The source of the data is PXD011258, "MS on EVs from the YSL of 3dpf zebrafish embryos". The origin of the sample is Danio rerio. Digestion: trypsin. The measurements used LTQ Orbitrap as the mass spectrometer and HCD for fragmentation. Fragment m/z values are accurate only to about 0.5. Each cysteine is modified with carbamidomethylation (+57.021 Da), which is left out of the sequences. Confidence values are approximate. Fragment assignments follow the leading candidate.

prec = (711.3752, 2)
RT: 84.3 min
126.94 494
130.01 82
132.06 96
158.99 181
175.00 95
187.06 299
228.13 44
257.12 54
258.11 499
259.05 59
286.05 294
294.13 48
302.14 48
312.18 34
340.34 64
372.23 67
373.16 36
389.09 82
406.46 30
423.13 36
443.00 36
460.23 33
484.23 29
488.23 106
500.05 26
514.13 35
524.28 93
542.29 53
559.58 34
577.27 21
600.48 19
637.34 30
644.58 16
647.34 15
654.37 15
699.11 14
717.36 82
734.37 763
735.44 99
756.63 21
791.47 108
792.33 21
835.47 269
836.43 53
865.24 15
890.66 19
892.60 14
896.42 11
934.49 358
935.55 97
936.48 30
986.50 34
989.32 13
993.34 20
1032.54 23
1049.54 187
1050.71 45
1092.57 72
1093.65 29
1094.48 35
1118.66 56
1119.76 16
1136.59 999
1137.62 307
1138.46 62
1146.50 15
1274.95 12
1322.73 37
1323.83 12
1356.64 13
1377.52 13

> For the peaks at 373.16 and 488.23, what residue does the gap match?
Here the gap is 115.07, a match for aspartate (D) with its residue mass of 115.03.

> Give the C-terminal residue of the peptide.
R, that is, arginine.

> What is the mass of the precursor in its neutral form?
The neutral mass is 1420.736 Da, from (m/z − 1.00728) × 2.

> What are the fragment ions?
* 158.99 = immonium W
* 175.00 = y1
* 258.11 = a2
* 286.05 = b2
* 373.16 = b3
* 423.13 = y3
* 460.23 = a4
* 488.23 = b4
* 524.28 = y4
* 637.34 = y5
* 717.36 = y6-NH3
* 734.37 = y6
* 735.44 = y6 13C
* 835.47 = y7
* 836.43 = y7 13C
* 934.49 = y8
* 935.55 = y8 13C
* 1032.54 = y9-NH3
* 1049.54 = y9
* 1050.71 = y9 13C
* 1136.59 = y10
* 1137.62 = y10 13C
* 1322.73 = y11
* 1323.83 = y11 13C

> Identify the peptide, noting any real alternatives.
1) VWSDVTPLTFTR (confidence 0.99)

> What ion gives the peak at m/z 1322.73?
m/z 1322.73 is y11: the last 11 residues (WSDVTPLTFTR), charge 1+.